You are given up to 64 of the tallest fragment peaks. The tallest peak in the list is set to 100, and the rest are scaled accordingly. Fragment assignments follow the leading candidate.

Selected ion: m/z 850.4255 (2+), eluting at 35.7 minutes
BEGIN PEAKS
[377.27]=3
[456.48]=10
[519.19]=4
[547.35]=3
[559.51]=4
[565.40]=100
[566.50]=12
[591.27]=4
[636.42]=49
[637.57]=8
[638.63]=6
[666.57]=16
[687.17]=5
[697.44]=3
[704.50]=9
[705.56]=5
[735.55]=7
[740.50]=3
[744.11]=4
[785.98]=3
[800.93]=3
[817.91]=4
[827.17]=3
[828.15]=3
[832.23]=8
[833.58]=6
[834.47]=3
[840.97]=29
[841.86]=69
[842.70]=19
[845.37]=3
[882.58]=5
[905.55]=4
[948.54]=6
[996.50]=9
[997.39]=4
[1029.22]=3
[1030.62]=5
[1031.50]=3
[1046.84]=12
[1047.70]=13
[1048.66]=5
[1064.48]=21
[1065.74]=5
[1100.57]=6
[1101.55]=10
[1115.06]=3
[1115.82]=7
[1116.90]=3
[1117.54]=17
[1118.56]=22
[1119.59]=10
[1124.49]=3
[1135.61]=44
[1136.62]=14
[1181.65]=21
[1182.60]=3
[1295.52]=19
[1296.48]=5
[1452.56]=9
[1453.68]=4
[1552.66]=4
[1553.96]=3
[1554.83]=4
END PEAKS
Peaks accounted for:
y5+: 565.40
y6+ +A: 636.42
y7+ +V: 735.55
y8+ +F: 882.58
y9+ +N: 996.50
y11+ +GA: 1124.49
y12+ +G: 1181.65
y13+ +N: 1295.52
y15++ +AL: 740.50
b5+: 519.19
b8+ +GGA: 704.50
b11+ +NFV: 1064.48
b12+ +A: 1135.61
b15+ +PGY: 1452.56
b16+ +T: 1553.96
y5-H2O+: 547.35
b10-NH3+: 948.54
b11-NH3+: 1047.70
b12-H2O+: 1117.54
b12-NH3+: 1118.56
a4+: 377.27
precursor-H2O++: 841.86
y5+ isotope: 566.50
y6+ isotope: 637.57
b8+ isotope: 705.56
y9+ isotope: 997.39
b11-NH3+ isotope: 1048.66
b12-NH3+ isotope: 1119.59
b12+ isotope: 1136.62
y12+ isotope: 1182.60
y13+ isotope: 1296.48
b15+ isotope: 1453.68
b16+ isotope: 1554.83
Possible sequences:
1. YGALNGGANFVAPGYTK	0.99
PTMs: none; Monoisotopic mass: 1698.8366 Da; Mass error: -0.1 ppm; Explained intensity: 72%; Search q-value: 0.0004; Order taken from the database: Y1-G2, A3-L4, G7-A8, P13-Y15

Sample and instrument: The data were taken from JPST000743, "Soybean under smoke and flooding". Recorded for this sample: organism: Glycine max. Proteins were digested with trypsin. The spectra were recorded on LTQ Orbitrap. Fragment tolerance: 0.5 m/z.